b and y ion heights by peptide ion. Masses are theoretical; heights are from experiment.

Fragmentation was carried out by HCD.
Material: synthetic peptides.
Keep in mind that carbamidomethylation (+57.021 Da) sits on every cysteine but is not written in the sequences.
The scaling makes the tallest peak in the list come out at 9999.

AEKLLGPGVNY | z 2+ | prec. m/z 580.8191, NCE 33
182.0812 -- 9999 "y1"
201.0870 -- 2099 "b2"
296.1241 -- 4499 "y2"
329.1819 -- 1200 "b3"
383.7265 -- 500 "b8++"
442.2660 -- 5200 "b4"
490.2822 -- 500 "b10++"
549.2667 -- 2600 "y5"
555.3501 -- 4899 "b5"
606.2882 -- 4299 "y6"
612.3715 -- 2700 "b6"
709.4243 -- 500 "b7"
719.3723 -- 800 "y7"
766.4457 -- 2800 "b8"
832.4564 -- 500 "y8"
865.5142 -- 2700 "b9"
960.5513 -- 1300 "y9"
979.5571 -- 1300 "b10"

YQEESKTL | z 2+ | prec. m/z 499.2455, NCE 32
132.1019 -- 2600 "y1"
233.1496 -- 3899 "y2"
292.1292 -- 9999 "b2"
361.2445 -- 2700 "y3"
421.1718 -- 1200 "b3"
448.2766 -- 5698 "y4"
577.3192 -- 3501 "y5"
706.3618 -- 9701 "y6"
834.4203 -- 1700 "y7"

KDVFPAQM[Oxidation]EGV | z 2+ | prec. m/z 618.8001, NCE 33
118.0863 -- 3572 "y1"
175.1077 -- 3453 "y2"
244.1292 -- 6069 "b2"
294.1630 -- 595 "b5++"
304.1503 -- 714 "y3"
329.6816 -- 595 "b6++"
343.1976 -- 3453 "b3"
393.7109 -- 833 "b7++"
451.1857 -- 2144 "y4"
467.2286 -- 1905 "b8++"
490.2660 -- 9999 "b4"
579.2443 -- 953 "y5"
587.3188 -- 1072 "b5"
658.3559 -- 1786 "b6"
747.3342 -- 6906 "y7"
786.4145 -- 2738 "b7"
894.4026 -- 833 "y8"
933.4499 -- 953 "b8"
1062.4924 -- 595 "b9"
1119.5139 -- 476 "b10"

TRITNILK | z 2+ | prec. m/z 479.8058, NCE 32
147.1128 -- 3798 "y1"
258.1561 -- 200 "b2"
260.1969 -- 2300 "y2"
293.6690 -- 500 "b5++"
350.2110 -- 300 "b6++"
371.2401 -- 100 "b3"
373.2809 -- 200 "y3"
472.2878 -- 300 "b4"
586.3307 -- 8300 "b5"
588.3715 -- 100 "y5"
699.4148 -- 9999 "b6"
701.4556 -- 500 "y6"
812.4988 -- 4199 "b7"

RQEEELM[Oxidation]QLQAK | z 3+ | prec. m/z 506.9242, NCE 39
147.1128 -- 1700 "y1"
218.1499 -- 1899 "y2"
285.1670 -- 1500 "b2"
346.2085 -- 1200 "y3"
414.2096 -- 2600 "b3"
459.2926 -- 1800 "y4"
543.2521 -- 4299 "b4"
587.3511 -- 1200 "y5"
672.2947 -- 9999 "b5"
734.3865 -- 1000 "y6"
785.3788 -- 2900 "b6"
932.4142 -- 400 "b7"
1060.4728 -- 100 "b8"

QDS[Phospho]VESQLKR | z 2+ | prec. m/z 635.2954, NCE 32
175.1190 -- 8398 "y1"
244.0928 -- 1400 "b2"
303.2139 -- 2099 "y2"
380.7192 -- 1100 "y6++"
416.2980 -- 1800 "y3"
430.2534 -- 700 "y7++"
544.3566 -- 1800 "y4"
631.3886 -- 8398 "y5"
760.4312 -- 9999 "y6"
859.4996 -- 1999 "y7"

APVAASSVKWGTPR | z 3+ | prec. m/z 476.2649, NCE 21
169.0972 -- 2031 "b2"
268.1656 -- 1094 "b3"
308.6637 -- 156 "y5++"
339.2027 -- 625 "b4"
372.7112 -- 312 "y6++"
410.2398 -- 156 "b5"
430.2408 -- 625 "y4"
465.7614 -- 156 "y8++"
509.2774 -- 937 "y9++"
544.7960 -- 2812 "y10++"
580.3146 -- 8123 "y11++"
616.3202 -- 1250 "y5"
629.8488 -- 9999 "y12++"
678.3751 -- 1874 "y13++"
683.3723 -- 156 "b8"
744.4152 -- 312 "y6"

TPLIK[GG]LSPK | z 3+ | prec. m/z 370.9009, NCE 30
147.1128 -- 3300 "y1"
199.1077 -- 2800 "b2"
222.6445 -- 200 "y4++"
244.1656 -- 9999 "y2"
312.1918 -- 3501 "b3"
331.1976 -- 7997 "y3"
334.2105 -- 200 "b5++"
343.7134 -- 100 "y5++"
400.2554 -- 500 "y6++"
425.2758 -- 1600 "b4"
444.2816 -- 5097 "y4"
456.7975 -- 100 "y7++"
505.3239 -- 500 "y8++"
686.4196 -- 2400 "y5"
799.5036 -- 1800 "y6"
912.5877 -- 500 "y7"

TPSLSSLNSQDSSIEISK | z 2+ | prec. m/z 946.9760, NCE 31
147.1128 -- 1800 "y1"
199.1077 -- 8398 "b2"
234.1448 -- 7402 "y2"
286.1397 -- 5297 "b3"
347.2289 -- 5200 "y3"
476.2715 -- 6401 "y4"
486.2558 -- 2900 "b5"
573.2878 -- 1800 "b6"
589.3555 -- 2400 "y5"
676.3876 -- 2099 "y6"
763.4196 -- 4899 "y7"
800.4149 -- 2400 "b8"
878.4465 -- 3999 "y8"
1006.5051 -- 1999 "y9"
1093.5371 -- 5497 "y10"
1207.5801 -- 7699 "y11"
1320.6642 -- 6899 "y12"
1407.6962 -- 4699 "y13"
1494.7281 -- 9999 "y14"
1694.8444 -- 3000 "y16"

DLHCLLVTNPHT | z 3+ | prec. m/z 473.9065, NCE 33
120.0655 -- 300 "y1"
129.0659 -- 100 "y2++"
229.1183 -- 200 "b2"
257.1244 -- 3899 "y2"
285.1375 -- 200 "y5++"
320.1496 -- 200 "b5++"
334.6718 -- 200 "y6++"
354.1772 -- 9999 "y3"
366.1772 -- 2800 "b3"
376.6916 -- 200 "b6++"
468.2201 -- 1300 "y4"
476.7497 -- 100 "b8++"
526.2078 -- 5297 "b4"
569.2678 -- 6601 "y5"
639.2919 -- 9701 "b5"
668.3362 -- 3999 "y6"
752.3760 -- 4499 "b6"
781.4203 -- 300 "y7"
851.4444 -- 300 "b7"